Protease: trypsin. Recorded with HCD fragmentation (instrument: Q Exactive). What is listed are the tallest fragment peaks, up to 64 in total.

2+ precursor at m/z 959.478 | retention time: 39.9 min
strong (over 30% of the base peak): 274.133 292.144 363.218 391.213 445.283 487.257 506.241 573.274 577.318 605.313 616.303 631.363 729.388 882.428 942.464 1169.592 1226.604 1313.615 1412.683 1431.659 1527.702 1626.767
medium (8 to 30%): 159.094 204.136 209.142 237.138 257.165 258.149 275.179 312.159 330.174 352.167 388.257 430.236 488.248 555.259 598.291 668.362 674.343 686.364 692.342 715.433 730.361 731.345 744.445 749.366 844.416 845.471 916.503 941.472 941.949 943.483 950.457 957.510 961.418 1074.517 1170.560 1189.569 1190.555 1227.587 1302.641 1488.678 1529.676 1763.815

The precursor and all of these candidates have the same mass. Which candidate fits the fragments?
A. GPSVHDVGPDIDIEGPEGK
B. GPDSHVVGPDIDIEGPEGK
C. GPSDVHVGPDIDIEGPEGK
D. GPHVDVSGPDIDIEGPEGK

Chosen: D (GPHVDVSGPDIDIEGPEGK).

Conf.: 0.99
Marked peaks: 204.136 is y2 | 209.142 is int(HV-CO) | 237.138 is int(HV) | 274.133 is b3-H2O | 292.144 is b3 | 352.167 is int(HVD) | 363.218 is a4 | 391.213 is b4 | 430.236 is y4 | 487.257 is y5 | 506.241 is b5 | 577.318 is a6 | 598.291 is y6-H2O | 605.313 is b6 | 616.303 is y6 | 674.343 is b7-H2O | 692.342 is b7 | 729.388 is y7 | 731.345 is b8-H2O | 749.366 is b8 | 844.416 is y8 | 882.428 is y17^2 | 950.457 is precursor-H2O^2 | 957.510 is y9 | 1074.517 is b11 | 1169.592 is y11 | 1189.569 is b12 | 1226.604 is y12 | 1302.641 is b13 | 1313.615 is y13 | 1412.683 is y14 | 1431.659 is b14 | 1488.678 is b15 | 1527.702 is y15 | 1626.767 is y16